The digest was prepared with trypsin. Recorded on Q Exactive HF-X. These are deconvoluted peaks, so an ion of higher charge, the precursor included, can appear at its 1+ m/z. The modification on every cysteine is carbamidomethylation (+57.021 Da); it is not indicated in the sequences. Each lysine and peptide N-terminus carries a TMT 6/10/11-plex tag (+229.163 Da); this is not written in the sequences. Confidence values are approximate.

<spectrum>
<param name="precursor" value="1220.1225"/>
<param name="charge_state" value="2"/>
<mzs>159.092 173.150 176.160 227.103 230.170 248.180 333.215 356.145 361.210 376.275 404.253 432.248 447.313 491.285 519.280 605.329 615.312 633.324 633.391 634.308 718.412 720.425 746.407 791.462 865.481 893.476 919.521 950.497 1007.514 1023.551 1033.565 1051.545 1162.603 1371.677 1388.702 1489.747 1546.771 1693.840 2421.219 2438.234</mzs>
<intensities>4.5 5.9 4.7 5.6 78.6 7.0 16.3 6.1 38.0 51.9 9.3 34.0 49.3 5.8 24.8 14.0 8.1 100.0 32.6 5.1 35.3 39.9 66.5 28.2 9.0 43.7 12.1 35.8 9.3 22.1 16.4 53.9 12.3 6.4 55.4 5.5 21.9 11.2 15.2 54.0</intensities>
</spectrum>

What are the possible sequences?
MASNIFGTPEENQASWAK (very high, 99%)

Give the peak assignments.
Imm-W 159.092
PE internal 227.103
whole tag 230.170
a1 333.215
PEE internal 356.145
b1 361.210
y1 376.275
a2 404.253
b2 432.248
y2 447.313
a3 491.285
b3 519.280
a4 605.329
b4-18 615.312
b4 633.324
y3 633.391
a5 718.412
y4 720.425
b5 746.407
y5 791.462
a6 865.481
b6 893.476
y6 919.521
b7 950.497
a8 1023.551
y7 1033.565
b8 1051.545
y8 1162.603
y10-17 1371.677
y10 1388.702
y11 1489.747
y12 1546.771
y13 1693.840

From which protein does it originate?
Jupiter microtubule associated homolog 1 (JPT1, Q9UK76), residues 47 to 64.

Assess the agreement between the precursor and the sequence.
Theoretical m/z = 1220.1226, thus error = -0.1 ppm.

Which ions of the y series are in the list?
y1, y2, y3, y4, y5, y6, y7, y8, y10, y11, y12 and y13.

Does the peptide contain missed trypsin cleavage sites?
No site was missed.